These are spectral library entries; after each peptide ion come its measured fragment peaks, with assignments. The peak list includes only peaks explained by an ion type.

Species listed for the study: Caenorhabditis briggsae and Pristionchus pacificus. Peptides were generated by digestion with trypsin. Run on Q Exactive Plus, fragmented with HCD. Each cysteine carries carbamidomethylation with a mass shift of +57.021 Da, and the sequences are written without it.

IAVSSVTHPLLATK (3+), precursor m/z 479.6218
577.333 : 999 y11²⁺;
185.129 : 988 b2;
157.134 : 825 a2;
626.867 : 820 y12²⁺;
662.386 : 536 y13²⁺;
642.419 : 530 y6;
880.526 : 321 y8;
533.817 : 306 y10²⁺;
779.477 : 210 y7;
143.118 : 205 internal AV-CO;
248.161 : 192 y2;
147.113 : 187 y1;
256.129 : 183 internal VSS-H2O;
1153.659 : 162 y11;
171.113 : 156 internal AV;
187.108 : 134 internal VS;
319.197 : 122 y3;
129.103 : 121 y1-H2O;
440.767 : 119 y8²⁺;
110.072 : 118 imm(H);
159.113 : 114 internal VS-CO;
1066.633 : 106 y10;
568.329 : 97 y11-H2O²⁺;
490.301 : 96 y9²⁺;
979.588 : 92 y9;
130.086 : 65 y1-NH3;
617.859 : 60 y12-H2O²⁺;
1005.570 : 60 b10;
390.242 : 59 y7²⁺;
568.824 : 56 y11-NH3²⁺;
653.378 : 56 y13-H2O²⁺;
284.197 : 54 b3;
274.140 : 49 internal VSS;
375.188 : 41 internal SSVT;
258.145 : 39 internal AVS;
432.280 : 36 y4;
524.812 : 34 y10-H2O²⁺;
201.124 : 34 internal VT;
239.114 : 34 internal TH;
173.128 : 33 internal VT-CO;
169.097 : 29 internal VS-H2O;
230.149 : 27 y2-H2O;
545.367 : 22 y5;
175.071 : 21 internal SS
Probability correct: 99%